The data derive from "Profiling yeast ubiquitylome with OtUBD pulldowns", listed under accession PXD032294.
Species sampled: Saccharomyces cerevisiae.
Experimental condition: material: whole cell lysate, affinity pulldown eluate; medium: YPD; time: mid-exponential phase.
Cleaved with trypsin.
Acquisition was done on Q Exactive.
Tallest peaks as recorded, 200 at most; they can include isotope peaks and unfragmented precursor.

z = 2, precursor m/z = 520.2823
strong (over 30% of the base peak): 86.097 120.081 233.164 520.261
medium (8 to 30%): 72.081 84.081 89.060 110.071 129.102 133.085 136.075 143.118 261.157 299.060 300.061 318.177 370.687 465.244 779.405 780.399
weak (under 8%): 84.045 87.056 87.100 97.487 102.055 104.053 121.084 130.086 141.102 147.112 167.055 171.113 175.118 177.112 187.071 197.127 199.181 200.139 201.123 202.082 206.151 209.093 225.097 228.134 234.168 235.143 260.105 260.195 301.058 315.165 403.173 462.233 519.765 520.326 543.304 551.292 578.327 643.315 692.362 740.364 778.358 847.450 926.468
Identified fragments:
84.081 immonium K-NH3
86.097 immonium L/I
87.056 immonium N
87.100 immonium L/I isotope
120.081 immonium F
121.084 immonium F isotope
129.102 y1-H2O
130.086 y1-NH3
147.112 y1
200.139 internal NL-CO
202.082 internal SN
228.134 internal NL
233.164 a2
234.168 a2 isotope
261.157 b2
315.165 internal SNL
318.177 y3
462.233 b4
465.244 y4
578.327 y5
779.405 b7
926.468 y8
Possible identities: {"LFSNLFGNK": "99%"}
Modifications: none
Chemical formula: C49H74N12O13
Calculated mass: 1038.5498 Da
Mass error: +0.2 ppm
Intensity explained: 54%
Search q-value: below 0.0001
Precursor neutral mass: 1038.550 Da
Order not shown by the fragments: S3-N4